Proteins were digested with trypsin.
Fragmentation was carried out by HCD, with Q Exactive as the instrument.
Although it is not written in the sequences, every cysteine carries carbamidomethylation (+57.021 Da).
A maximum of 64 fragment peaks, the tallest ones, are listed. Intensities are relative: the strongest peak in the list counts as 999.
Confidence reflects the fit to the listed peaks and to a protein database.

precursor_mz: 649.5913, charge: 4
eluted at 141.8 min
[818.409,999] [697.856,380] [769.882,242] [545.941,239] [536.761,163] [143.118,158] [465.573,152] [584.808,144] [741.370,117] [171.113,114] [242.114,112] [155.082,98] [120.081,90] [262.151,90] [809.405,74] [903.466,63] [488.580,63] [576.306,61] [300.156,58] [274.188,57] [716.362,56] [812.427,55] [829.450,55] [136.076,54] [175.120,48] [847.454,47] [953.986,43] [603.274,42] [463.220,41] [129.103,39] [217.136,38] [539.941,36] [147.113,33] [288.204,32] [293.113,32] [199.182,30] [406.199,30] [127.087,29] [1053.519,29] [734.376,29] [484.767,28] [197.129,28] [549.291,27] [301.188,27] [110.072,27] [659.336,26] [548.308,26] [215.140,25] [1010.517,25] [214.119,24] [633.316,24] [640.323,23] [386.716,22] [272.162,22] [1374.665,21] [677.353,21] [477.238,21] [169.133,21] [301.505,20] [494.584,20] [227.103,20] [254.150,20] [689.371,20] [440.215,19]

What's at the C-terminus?
R, arginine.

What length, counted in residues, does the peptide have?
24 residues long.

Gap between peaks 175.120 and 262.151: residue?
The separation is 87.031, consistent with serine (S) at residue mass 87.032.

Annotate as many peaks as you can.
y1 175.120, y2 262.151, y7 812.427, y8^2+ 484.767, y9^2+ 549.291, y10^2+ 584.808, y12^2+ 697.856, y12^3+ 465.573, y13^2+ 741.370, y13^3+ 494.584, y14^2+ 769.882, y15^2+ 818.409, y15^3+ 545.941, y17^2+ 903.466, y18^2+ 953.986, b2 171.113, b3 300.156, b4 463.220, b5 576.306, b8 847.454, y11-H2O^2+ 640.323, y15-H2O^2+ 809.405, b8-H2O 829.450, a2 143.118, a3 272.162, a5 548.308, int PG-CO 127.087, int PG 155.082, int PV-CO 169.133, int PV 197.129, int LT 215.140, int PE 227.103, int PGS 242.114, int EY 293.113, int EYL 406.199, Imm-Y 136.076

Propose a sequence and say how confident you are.
AVEYLLTGIPGSPEAERPPVQESR [almost certain]

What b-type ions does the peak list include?
b2, b3, b4, b5 and b8.

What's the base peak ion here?
Peak m/z 818.409 -> y15^2+: the last 15 residues (PGSPEAERPPVQESR), charge 2+.

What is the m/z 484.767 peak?
Assignment for m/z 484.767: y8^2+, i.e. the last 8 residues (RPPVQESR), charge 2+.